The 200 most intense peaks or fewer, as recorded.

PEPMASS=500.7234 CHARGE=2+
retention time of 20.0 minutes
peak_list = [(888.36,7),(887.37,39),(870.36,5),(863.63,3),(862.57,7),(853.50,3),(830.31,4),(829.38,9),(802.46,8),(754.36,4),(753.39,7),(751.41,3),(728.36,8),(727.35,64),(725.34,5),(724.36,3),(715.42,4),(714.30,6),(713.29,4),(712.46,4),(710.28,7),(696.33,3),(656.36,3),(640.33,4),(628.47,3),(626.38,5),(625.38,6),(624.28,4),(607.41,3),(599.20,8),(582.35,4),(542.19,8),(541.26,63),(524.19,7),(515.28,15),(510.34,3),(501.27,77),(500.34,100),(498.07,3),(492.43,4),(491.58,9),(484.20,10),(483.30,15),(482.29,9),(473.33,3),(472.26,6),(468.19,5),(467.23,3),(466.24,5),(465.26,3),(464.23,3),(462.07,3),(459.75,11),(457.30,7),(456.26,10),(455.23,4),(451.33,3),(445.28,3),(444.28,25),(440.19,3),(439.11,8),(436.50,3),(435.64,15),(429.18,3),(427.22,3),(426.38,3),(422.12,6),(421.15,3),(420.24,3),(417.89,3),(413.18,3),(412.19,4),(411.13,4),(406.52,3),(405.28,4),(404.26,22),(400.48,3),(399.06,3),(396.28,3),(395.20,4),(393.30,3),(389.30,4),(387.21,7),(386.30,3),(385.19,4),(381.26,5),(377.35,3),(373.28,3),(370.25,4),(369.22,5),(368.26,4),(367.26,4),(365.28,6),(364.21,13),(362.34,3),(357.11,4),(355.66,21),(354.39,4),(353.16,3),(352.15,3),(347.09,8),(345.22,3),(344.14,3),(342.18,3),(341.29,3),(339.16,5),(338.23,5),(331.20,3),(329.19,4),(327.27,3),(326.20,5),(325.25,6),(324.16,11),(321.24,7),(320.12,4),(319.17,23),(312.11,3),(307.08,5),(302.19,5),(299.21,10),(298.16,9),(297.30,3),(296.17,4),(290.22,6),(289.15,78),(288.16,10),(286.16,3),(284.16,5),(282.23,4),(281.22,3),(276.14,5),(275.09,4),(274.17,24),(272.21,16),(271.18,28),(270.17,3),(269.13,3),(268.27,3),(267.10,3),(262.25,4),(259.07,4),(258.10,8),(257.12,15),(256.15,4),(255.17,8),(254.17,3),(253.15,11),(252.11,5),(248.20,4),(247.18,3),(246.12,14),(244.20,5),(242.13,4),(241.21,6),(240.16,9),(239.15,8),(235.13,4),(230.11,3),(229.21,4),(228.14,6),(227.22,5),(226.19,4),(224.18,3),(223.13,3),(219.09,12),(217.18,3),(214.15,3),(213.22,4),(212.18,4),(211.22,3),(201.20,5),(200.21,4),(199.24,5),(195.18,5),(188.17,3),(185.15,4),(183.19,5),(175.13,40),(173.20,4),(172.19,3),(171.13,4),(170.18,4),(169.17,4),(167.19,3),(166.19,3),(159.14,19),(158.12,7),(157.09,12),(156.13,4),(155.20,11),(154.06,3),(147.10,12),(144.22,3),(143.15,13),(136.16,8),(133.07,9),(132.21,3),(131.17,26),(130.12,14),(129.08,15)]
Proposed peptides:
* IC(cam)WHDNR, 99%
Theoretical neutral mass: 999.4345 Da; Precursor mass error: -2.2 ppm; Matched intensity: 30%; Cleavages seen: 6 of 6; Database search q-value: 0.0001; Source protein: Protein FAN (NSMAF, Q92636)
Peaks accounted for:
- 175.13: y1
- 289.15: y2
- 404.26: y3
- 541.26: y4
- 727.35: y5
- 364.21: y5 2+
- 887.37: y6
- 444.28: y6 2+
- 274.17: b2
- 157.09: y1-H2O
- 387.21: y3-NH3
- 524.19: y4-NH3
- 710.28: y5-NH3
- 246.12: a2
- 271.18: y2-H2O or y4 2+
- 159.14: imm(W)
- 405.28: y3 isotope
- 542.19: y4 isotope
- 728.36: y5 isotope
- 888.36: y6 isotope

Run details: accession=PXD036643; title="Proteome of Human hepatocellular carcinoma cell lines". The specimen is from Homo sapiens. Proteomic profiling of nine commonly used hepatocellular carcinoma cell lines, with each cell line's digest fractionated by high-pH reversed-phase chromatography into six fractions and analysed by data-dependent LC-MS/MS. The aim is a proteome overview of the cell lines and a spectral library for DIA quantification. The runs here are the six fractions of one replicate of the HCCLM3 cell line. Conditions of this sample: run type: fraction series; strain: HCCLM3; material: cultured cells; health: hepatocellular carcinoma; medium: DMEM with 10% fetal bovine serum; extract: whole-cell lysate tryptic peptides, high-pH reversed-phase fractionated; fraction: 3. Proteolysis was carried out with trypsin. Fragment spectra were generated by HCD and measured on Q Exactive HF. Fragment masses are of low resolution, good to about 0.5 m/z.